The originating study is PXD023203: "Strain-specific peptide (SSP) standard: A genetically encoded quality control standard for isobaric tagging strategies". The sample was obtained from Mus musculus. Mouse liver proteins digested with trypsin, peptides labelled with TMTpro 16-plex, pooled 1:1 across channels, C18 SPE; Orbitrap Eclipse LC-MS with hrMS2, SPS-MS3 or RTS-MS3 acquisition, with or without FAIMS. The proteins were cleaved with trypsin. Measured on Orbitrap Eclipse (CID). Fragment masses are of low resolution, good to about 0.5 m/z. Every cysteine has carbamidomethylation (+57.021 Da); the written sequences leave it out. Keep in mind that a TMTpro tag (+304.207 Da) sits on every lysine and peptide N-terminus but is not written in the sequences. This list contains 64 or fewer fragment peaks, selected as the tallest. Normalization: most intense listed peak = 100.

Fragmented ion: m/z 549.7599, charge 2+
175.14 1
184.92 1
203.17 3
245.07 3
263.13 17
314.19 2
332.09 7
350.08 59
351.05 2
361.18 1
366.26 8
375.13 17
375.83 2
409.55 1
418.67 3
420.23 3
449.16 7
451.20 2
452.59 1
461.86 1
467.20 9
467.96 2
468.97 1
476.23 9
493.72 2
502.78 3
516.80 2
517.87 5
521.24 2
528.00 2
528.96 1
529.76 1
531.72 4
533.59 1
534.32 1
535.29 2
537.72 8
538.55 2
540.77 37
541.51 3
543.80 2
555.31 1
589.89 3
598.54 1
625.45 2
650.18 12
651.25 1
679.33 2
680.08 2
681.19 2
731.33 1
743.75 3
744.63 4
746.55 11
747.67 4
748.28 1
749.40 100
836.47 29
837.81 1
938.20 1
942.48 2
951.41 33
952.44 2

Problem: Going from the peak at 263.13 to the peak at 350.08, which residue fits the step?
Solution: It works out to 86.95, which fits serine (S) (residue mass 87.03).

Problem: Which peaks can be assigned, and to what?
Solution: 263.13 is y(2), 350.08 is y(3), 449.16 is y(4), 679.33 is y(6), 420.23 is b(1), 650.18 is b(3), 749.40 is b(4), 836.47 is b(5), 951.41 is b(6), 245.07 is y(2)-18, 332.09 is y(3)-18, 521.24 is a(2), 540.77 is precursor-18(2+), 351.05 is y(3) iso1, 651.25 is b(3) iso1, 952.44 is b(6) iso1

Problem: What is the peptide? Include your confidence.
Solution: DETVSDE (prob. 95%)